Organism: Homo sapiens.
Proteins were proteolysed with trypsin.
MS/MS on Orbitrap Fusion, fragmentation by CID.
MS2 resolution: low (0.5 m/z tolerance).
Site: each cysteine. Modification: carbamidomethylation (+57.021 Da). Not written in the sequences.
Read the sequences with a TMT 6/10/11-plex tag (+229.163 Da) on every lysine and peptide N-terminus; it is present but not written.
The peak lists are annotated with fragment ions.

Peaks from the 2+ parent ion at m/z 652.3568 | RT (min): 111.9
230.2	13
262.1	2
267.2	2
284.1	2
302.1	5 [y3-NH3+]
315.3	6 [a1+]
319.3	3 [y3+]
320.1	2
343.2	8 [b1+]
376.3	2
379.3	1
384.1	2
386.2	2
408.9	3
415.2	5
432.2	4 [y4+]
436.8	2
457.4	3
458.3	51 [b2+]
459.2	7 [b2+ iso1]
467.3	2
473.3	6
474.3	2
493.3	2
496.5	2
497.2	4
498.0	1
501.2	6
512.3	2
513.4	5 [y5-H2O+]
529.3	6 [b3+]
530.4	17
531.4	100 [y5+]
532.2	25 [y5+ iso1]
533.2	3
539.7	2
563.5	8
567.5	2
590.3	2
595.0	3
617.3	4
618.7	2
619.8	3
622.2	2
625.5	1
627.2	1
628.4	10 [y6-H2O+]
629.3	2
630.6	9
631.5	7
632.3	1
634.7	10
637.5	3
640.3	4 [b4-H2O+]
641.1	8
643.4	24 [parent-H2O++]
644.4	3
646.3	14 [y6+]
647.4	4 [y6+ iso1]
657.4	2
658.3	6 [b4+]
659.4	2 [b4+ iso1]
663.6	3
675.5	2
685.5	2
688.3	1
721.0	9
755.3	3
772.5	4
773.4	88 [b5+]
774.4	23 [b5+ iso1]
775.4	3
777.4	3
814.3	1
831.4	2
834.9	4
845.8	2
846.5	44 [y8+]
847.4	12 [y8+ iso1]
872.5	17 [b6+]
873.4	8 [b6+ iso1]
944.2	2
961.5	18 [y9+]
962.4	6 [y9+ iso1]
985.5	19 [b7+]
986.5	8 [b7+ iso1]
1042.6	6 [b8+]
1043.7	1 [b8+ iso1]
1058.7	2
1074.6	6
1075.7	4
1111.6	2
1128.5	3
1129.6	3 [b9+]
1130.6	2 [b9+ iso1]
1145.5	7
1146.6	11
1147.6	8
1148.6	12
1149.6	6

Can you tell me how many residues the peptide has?
Its length is 10 residues.

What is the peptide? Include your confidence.
- LDAEDVIGSR - secure, 99%

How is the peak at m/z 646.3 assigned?
You are looking at y6+ at m/z 646.3, which corresponds to the last 6 residues (DVIGSR), charge 1+.